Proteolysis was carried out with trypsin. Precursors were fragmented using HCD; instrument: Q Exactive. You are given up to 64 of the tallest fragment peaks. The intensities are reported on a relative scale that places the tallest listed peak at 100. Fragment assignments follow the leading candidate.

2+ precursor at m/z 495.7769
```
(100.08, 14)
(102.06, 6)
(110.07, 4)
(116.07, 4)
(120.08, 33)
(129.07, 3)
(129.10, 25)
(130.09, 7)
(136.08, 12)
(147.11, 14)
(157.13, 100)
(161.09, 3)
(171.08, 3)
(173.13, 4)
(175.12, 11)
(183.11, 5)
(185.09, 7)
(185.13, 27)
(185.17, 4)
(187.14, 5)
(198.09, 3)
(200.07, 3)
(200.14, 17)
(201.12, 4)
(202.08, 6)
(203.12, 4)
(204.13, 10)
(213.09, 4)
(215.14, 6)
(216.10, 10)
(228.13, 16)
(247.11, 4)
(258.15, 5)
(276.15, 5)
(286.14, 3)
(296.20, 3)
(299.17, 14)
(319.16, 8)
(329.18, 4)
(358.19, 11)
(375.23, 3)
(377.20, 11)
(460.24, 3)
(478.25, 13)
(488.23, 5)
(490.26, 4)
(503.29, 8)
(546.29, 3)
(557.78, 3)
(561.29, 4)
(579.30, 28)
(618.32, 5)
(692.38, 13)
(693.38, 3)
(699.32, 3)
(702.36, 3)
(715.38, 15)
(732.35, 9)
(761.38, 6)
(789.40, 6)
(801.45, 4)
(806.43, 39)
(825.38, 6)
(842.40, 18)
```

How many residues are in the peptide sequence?
The peptide is 9 residues long.

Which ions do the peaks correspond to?
147.11 (y1+) | 276.15 (y2+) | 377.20 (y3+) | 478.25 (y4+) | 692.38 (y6+) | 806.43 (y7+) | 185.13 (b2+) | 299.17 (b3+) | 129.10 (y1-H2O+) | 130.09 (y1-NH3+) | 258.15 (y2-H2O+) | 460.24 (y4-H2O+) | 789.40 (y7-NH3+) | 157.13 (a2+) | 329.18 (int NTL) | 102.06 (E immonium)

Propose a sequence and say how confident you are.
LANTLTTEK (95%)

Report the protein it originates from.
RING-type E3 ubiquitin transferase (mus302, Q9VV99), residues 226 to 234.

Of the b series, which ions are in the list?
b2 and b3.